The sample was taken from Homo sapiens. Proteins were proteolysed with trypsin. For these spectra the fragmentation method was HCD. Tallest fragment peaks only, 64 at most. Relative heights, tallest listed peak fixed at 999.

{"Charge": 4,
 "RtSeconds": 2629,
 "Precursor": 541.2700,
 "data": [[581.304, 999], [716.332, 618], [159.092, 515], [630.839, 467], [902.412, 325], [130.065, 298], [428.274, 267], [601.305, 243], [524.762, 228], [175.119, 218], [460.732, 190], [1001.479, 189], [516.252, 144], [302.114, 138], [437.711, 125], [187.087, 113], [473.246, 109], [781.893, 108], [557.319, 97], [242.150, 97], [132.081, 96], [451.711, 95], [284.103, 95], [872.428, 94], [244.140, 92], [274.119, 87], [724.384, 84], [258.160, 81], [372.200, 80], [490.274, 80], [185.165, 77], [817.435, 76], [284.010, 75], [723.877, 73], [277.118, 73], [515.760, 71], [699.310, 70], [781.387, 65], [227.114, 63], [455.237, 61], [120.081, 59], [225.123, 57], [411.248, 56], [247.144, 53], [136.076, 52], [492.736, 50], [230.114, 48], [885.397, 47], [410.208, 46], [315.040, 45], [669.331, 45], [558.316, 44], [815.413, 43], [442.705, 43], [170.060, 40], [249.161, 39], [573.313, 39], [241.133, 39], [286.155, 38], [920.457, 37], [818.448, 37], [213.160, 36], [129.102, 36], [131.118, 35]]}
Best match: SRQTQDWVLQSFEEPRR - probable, 90%
Mods: none
Matched intensity: 79%
Bond coverage: 12 of 16
Protein match: Cingulin (CGN, Q9P2M7)
Residues: 266-282
Species: Homo sapiens
Order not fixed by the main ion series: S1-R2, S11-E13, P15-R16
Interpreted peaks:
| m/z | ion |
|---|---|
| 581.304 | y9++ |
| 716.332 | b6+ |
| 159.092 | immonium W |
| 630.839 | y10++ |
| 902.412 | b7+ |
| 428.274 | y3+ |
| 601.305 | b5+ |
| 524.762 | y8++ |
| 175.119 | y1+ |
| 460.732 | y7++ |
| 1001.479 | b8+ |
| 516.252 | y8-NH3++ |
| 302.114 | DW internal |
| 473.246 | b4+ |
| 781.893 | y12++ M+1 |
| 557.319 | y4+ |
| 242.150 | LQ internal |
| 451.711 | b7++ |
| 244.140 | b2+ |
| 274.119 | DW-CO internal |
| 724.384 | y11++ M+1 |
| 258.160 | WV-CO internal |
| 372.200 | b3+ |
| 185.165 | VL-CO internal |
| 723.877 | y11++ |
| 277.118 | FE internal |
| 515.760 | y8-H2O++ |
| 699.310 | b6-NH3+ |
| 781.387 | y12++ |
| 227.114 | b2-NH3+ |
| 455.237 | b4-H2O+ |
| 120.081 | immonium F |
| 411.248 | y3-NH3+ |
| 230.114 | QT internal |
| 669.331 | y5-NH3+ |
| 815.413 | y6-H2O+ |
| 442.705 | b7-H2O++ |
| 573.313 | a5+ |
| 286.155 | WV internal |
| 920.457 | y7+ |
| 213.160 | VL internal |